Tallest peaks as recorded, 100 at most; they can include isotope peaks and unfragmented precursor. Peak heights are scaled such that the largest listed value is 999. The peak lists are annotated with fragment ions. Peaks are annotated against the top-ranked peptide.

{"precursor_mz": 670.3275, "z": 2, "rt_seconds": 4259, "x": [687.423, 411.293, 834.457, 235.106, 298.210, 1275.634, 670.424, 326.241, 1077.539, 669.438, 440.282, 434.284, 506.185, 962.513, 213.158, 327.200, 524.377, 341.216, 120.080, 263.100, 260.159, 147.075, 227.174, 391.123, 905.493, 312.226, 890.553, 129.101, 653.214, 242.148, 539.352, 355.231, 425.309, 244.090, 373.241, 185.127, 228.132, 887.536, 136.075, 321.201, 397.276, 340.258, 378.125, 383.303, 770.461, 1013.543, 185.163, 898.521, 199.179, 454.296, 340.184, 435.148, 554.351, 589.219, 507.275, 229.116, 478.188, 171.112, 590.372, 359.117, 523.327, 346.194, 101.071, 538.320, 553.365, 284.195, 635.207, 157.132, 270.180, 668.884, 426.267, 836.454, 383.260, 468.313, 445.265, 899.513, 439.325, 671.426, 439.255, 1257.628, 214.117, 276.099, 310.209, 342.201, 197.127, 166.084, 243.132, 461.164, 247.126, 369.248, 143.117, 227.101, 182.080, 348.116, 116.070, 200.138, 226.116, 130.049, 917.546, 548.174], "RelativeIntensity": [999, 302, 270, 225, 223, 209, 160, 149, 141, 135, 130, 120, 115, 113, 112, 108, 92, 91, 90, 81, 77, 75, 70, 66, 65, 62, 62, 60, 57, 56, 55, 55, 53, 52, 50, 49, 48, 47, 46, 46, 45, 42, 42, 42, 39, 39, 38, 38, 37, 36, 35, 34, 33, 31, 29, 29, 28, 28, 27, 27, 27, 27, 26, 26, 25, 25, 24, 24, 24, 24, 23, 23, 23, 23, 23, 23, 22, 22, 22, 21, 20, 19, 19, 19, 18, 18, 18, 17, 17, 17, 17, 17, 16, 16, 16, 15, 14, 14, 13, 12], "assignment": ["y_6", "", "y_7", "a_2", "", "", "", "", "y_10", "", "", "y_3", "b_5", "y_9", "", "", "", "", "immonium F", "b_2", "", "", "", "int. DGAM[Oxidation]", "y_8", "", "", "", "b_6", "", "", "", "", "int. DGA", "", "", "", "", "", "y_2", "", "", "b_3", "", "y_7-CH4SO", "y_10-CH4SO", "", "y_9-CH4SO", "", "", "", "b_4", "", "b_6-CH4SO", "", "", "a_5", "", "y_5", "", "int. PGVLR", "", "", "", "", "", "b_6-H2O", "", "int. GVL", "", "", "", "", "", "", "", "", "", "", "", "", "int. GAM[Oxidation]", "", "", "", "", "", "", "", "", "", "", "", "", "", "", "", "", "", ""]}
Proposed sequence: DFDGAM[Oxidation]PGVLRF-[Amidated]
Chance of being right: 99%
Alternatives: none
Modified residues: oxidation on M6 and amidation on the C-terminus | Molecular formula: C60H90N16O17S | Precursor error: +1.0 ppm | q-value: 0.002 | Protein match: FMRFamide-like neuropeptide 18 (flp-18, Q9N4V0) | Residues: 57-68 | Taxon: Caenorhabditis elegans | Neutral mass: 1338.640 Da

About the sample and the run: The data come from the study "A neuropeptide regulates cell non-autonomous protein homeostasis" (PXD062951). The origin of the sample is Caenorhabditis elegans. The sample: material: whole worms (adult hermaphrodites); time: day 2 of adulthood; medium: liquid culture with E. coli OP50; extract: methanol/water/acetic acid peptide extract, delipidated, size-excluded, C18 desalted. Proteolytic digestion was not part of the sample preparation. Tandem mass spectra were obtained on Q Exactive.